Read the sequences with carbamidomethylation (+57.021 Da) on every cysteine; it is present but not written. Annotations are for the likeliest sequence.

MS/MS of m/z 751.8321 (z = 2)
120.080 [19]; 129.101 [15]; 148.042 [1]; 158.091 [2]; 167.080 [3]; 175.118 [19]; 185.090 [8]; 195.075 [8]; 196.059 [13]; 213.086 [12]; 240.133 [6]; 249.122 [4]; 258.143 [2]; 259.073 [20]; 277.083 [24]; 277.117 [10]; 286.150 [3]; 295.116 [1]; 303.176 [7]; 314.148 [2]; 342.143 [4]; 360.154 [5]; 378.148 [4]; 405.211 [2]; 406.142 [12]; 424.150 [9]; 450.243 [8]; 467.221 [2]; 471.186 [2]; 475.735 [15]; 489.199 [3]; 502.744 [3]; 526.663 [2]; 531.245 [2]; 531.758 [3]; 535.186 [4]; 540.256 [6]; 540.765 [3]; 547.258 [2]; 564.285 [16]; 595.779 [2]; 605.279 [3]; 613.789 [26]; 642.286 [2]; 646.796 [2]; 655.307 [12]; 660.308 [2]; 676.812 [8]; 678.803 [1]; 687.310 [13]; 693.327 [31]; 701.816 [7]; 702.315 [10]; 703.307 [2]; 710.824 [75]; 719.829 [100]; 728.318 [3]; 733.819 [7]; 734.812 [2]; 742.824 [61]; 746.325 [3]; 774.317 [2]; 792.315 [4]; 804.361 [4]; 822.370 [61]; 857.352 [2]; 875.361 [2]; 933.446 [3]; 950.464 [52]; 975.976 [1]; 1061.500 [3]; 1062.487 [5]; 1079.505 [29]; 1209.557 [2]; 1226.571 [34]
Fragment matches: 175.12 y1 +R; 303.18 y2 +Q; 450.24 y3 +F; 564.29 y4 +N; 693.33 y5 +E; 822.37 y6 +E; 950.46 y7 +K; 475.74 y7++; 1079.51 y8 +E; 540.26 y8++; 1226.57 y9 +F; 613.79 y9++; 687.31 y10++ +M(ox); 277.08 b2 +EM(ox); 424.15 b3 +F; 158.09 y1-NH3; 286.15 y2-NH3; 547.26 y4-NH3; 804.36 y6-H2O; 467.22 y7-NH3++; 1061.50 y8-H2O; 1062.49 y8-NH3; 1209.56 y9-NH3; 605.28 y9-NH3++; 655.31 y10-CH4SO++; 213.09 b2-CH4SO; 259.07 b2-H2O; 360.15 b3-CH4SO; 406.14 b3-H2O; 535.19 b4-H2O; 792.32 b6-H2O; 719.83 precursor-CH4SO++; 742.82 precursor-H2O++; 240.13 internal EK-H2O; 249.12 internal FE-CO; 258.14 internal EK; 277.12 internal FE; 405.21 internal FEK; 120.08 immonium F
Ranking:
1) EM(ox)FEKEENFQR - 99%
Mods: oxidation on M2; Share of listed intensity explained: 75%; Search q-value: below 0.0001; Source protein: Vitellogenin-6 (vit-6, P18948); Protein positions: 1519-1529; Protein's organism: Caenorhabditis elegans; Neutral mass: 1501.650 Da; Stretches of unproven order: none

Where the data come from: The origin of the sample is Caenorhabditis elegans. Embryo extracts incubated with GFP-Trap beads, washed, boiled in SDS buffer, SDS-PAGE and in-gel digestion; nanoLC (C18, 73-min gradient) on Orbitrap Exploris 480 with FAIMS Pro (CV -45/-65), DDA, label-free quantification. Sample details: material: embryos; treatment: heat stress (26 °C); extract: GFP-Trap immunoprecipitation. The proteins underwent trypsin digestion. Spectra were recorded on Orbitrap Exploris 480 using HCD fragmentation.